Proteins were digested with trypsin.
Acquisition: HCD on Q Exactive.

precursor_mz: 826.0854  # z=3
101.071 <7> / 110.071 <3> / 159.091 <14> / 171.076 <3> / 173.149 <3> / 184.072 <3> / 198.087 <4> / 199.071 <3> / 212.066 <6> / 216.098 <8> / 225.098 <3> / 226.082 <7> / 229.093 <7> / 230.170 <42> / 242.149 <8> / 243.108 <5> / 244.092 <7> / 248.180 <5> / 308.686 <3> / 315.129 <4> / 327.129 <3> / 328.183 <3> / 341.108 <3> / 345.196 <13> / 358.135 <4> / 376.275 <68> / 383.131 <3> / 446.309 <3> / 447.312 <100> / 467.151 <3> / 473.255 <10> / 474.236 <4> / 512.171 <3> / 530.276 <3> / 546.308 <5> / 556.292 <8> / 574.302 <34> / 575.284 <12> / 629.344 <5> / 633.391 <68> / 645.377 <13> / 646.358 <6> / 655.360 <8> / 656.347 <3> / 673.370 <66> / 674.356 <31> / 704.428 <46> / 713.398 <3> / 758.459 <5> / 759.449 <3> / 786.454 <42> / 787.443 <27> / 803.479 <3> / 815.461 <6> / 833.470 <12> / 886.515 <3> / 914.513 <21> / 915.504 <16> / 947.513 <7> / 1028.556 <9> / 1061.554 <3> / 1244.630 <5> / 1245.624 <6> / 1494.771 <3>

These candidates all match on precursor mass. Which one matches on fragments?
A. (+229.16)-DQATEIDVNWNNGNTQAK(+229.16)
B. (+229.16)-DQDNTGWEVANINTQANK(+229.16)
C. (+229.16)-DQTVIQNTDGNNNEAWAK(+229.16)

C. Count of matched b and y ions: 4 for A, 3 for B and 15 for C.

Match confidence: 0.99
Peak assignments: [(101.071, "immonium Q"), (159.091, "immonium W"), (198.087, "internal-NT-H2O"), (216.098, "internal-NT"), (226.082, "internal-NE-H2O"), (229.093, "internal-NN"), (230.170, "tag ion"), (242.149, "internal-IQ"), (243.108, "internal-QN"), (244.092, "internal-NE"), (308.686, "y3-NH3++"), (315.129, "internal-NEA"), (345.196, "b1+"), (358.135, "internal-NNE"), (376.275, "y1+"), (447.312, "y2+"), (473.255, "b2+"), (546.308, "a3+"), (556.292, "b3-H2O+"), (574.302, "b3+"), (633.391, "y3+"), (645.377, "a4+"), (655.360, "b4-H2O+"), (656.347, "b4-NH3+"), (673.370, "b4+"), (704.428, "y4+"), (758.459, "a5+"), (786.454, "b5+"), (815.461, "y5-H2O+"), (833.470, "y5+"), (886.515, "a6+"), (914.513, "b6+"), (947.513, "y6+"), (1028.556, "b7+"), (1061.554, "y7+"), (1244.630, "b9+"), (1245.624, "b9+ iso1")]